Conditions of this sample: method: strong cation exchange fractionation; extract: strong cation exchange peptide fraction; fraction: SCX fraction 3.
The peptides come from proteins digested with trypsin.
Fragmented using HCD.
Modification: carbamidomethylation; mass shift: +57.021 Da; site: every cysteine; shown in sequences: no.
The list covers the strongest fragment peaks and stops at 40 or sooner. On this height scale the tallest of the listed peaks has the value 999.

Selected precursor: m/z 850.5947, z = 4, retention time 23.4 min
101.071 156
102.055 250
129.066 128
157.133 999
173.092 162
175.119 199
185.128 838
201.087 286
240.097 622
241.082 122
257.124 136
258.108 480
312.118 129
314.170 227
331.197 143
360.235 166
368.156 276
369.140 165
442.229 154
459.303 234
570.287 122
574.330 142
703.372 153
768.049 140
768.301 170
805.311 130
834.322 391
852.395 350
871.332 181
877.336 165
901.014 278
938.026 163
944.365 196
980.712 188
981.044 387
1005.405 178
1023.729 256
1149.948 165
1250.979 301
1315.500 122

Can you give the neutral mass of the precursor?
The expression (m/z − 1.00728) × 4 evaluates to 3398.350 Da.

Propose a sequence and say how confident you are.
ALEQQEAESDSSDTEEKDDDDDDEEDVGKR
Match confidence: high
Other contenders: none found

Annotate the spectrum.
- y1, 175.119
- y3, 360.235
- y4, 459.303
- y5, 574.330
- y6, 703.372
- y17^2, 1005.405
- y20^2, 1149.948
- y21^3, 805.311
- y22^2, 1250.979
- y22^3, 834.322
- y23^2, 1315.500
- y23^3, 877.336
- y24^3, 901.014
- b2, 185.128
- b3, 314.170
- b4, 442.229
- b5, 570.287
- a2, 157.133
- internal-EA-CO, 173.092
- internal-EA, 201.087
- internal-EQ-H2O, 240.097
- internal-QQ, 257.124
- internal-EQ, 258.108
- imm Q, 101.071
- imm E, 102.055

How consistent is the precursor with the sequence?
Calc. m/z 850.5951, error -0.5 ppm.